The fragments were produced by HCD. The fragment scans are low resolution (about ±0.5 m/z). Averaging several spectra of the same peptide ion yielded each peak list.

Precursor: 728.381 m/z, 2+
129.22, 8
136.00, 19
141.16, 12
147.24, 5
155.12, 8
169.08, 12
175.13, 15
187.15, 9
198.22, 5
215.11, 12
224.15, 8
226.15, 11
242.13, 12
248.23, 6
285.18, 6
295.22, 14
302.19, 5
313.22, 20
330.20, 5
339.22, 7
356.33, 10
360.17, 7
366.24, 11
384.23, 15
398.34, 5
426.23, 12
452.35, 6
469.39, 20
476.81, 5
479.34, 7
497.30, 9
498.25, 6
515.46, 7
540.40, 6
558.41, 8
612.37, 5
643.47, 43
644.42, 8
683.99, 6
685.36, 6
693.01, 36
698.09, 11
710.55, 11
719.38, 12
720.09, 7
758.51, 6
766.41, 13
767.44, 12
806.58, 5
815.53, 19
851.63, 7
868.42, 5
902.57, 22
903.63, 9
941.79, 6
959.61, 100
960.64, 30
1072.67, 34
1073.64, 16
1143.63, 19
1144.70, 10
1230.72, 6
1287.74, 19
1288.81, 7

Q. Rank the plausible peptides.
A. APGSALGSGDGAGVLAR
Chance of being right: 0.99
Not ruled out: none close

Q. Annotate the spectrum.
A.
mz,ion
141.16,a_2
169.08,b_2
175.13,y_1
198.22,a_3
226.15,b_3
285.18,a_4
295.22,b_4-H2O
313.22,b_4
356.33,a_5
366.24,b_5-H2O
384.23,b_5
469.39,a_6
479.34,b_6-H2O
497.30,b_6
515.46,y_5
643.47,y_7
683.99,y_16-H2O(2+)
693.01,y_16(2+)
719.38,prec-H2O(2+)
758.51,y_8
815.53,y_9
902.57,y_10
903.63,y_10 13C
959.61,y_11
960.64,y_11 13C
1072.67,y_12
1073.64,y_12 13C
1143.63,y_13
1144.70,y_13 13C
1230.72,y_14
1287.74,y_15
1288.81,y_15 13C

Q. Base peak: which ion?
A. The peak at m/z 959.61 is the ion y_11, which here means the last 11 residues (GSGDGAGVLAR), charge 1+.

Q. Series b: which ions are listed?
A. b2, b3, b4, b5 and b6.

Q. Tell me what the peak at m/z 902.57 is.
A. The ion y_10 gives the peak at m/z 902.57; it corresponds to the last 10 residues (SGDGAGVLAR), charge 1+.